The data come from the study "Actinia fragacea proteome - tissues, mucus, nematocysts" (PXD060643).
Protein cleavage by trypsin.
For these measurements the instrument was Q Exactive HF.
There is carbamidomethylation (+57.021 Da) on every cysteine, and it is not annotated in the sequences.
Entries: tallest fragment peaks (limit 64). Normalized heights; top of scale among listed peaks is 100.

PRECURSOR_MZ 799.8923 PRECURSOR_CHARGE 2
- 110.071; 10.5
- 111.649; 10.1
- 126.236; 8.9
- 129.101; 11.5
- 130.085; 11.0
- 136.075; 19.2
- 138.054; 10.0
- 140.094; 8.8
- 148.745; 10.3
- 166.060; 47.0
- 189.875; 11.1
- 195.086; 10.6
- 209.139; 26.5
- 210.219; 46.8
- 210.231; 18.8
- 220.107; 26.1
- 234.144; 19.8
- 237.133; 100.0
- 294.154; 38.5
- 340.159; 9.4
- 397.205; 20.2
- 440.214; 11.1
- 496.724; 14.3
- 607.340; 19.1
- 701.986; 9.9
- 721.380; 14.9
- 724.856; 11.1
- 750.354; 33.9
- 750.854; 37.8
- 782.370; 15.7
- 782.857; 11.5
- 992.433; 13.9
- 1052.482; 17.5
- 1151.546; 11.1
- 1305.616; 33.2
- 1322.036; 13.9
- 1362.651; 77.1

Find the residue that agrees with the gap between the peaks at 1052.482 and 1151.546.
The gap is 99.064, which matches valine (V), residue mass 99.068.

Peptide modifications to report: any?
No modification to report.

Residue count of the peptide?
The peptide is 15 residues long.

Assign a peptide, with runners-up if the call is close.
VHGPGVDTDNPLYSK [99%]

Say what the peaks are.
- 234.144: y2 +SK
- 397.205: y3 +Y
- 607.340: y5 +PL
- 721.380: y6 +N
- 1052.482: y9 +DTD
- 1151.546: y10 +V
- 1305.616: y12 +PG
- 1362.651: y13 +G
- 750.354: y14^2 +H
- 237.133: b2 +VH
- 294.154: b3 +G
- 992.433: b10
- 496.724: b10^2
- 129.101: y1-H2O
- 130.085: y1-NH3
- 209.139: a2
- 195.086: HG internal
- 440.214: DNPL internal
- 110.071: imm(H)
- 136.075: imm(Y)
- 750.854: y14^2 13C

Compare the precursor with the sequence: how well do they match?
The computed m/z is 799.8941; the error is therefore -2.2 ppm.